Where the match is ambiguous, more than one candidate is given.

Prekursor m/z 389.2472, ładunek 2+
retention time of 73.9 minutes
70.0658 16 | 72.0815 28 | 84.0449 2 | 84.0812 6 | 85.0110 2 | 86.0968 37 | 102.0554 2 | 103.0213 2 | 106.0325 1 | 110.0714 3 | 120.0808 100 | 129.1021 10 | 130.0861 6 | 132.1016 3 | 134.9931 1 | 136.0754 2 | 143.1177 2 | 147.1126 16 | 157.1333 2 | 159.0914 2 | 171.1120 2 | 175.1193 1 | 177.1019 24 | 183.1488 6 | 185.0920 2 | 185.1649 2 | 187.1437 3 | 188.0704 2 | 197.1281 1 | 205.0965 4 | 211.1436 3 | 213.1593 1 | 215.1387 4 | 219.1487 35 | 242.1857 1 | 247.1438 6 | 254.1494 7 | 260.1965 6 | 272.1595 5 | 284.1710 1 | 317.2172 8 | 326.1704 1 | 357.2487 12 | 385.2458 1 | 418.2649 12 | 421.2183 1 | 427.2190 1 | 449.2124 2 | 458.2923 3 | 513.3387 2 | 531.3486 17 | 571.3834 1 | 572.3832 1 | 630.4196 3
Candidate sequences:
- FVITGLK (confident, 98%)
Molecular formula: C38H64N8O9
Mass error: +0.3 ppm
Cleavages seen: 6 of 6
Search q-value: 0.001
Measured neutral mass: 776.480 Da
Residues whose order the peaks leave open: none
Peak assignments:
Imm-F 120.0808
Imm-L/I 86.0968
a2 219.1487
Imm-V 72.0815
y5 531.3486
y1 147.1126
y4 418.2649
y1-H2O 129.1021
y3 317.2172
internal ITG-H2O 254.1494
b2 247.1438
y2 260.1965
y1-NH3 130.0861
Imm-K-NH3 84.0812
internal ITG 272.1595
internal IT 215.1387
y6 630.4196
internal IT-CO 187.1437
internal VI-CO 185.1649
internal GL-CO 143.1177
y5-H2O 513.3387
internal GL 171.1120
internal IT-H2O 197.1281
internal ITGL 385.2458
internal VI 213.1593
y2-H2O 242.1857

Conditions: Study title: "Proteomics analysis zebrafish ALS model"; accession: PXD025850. organism=Danio rerio. The peptides result from digestion with trypsin. MS instrument: Q Exactive.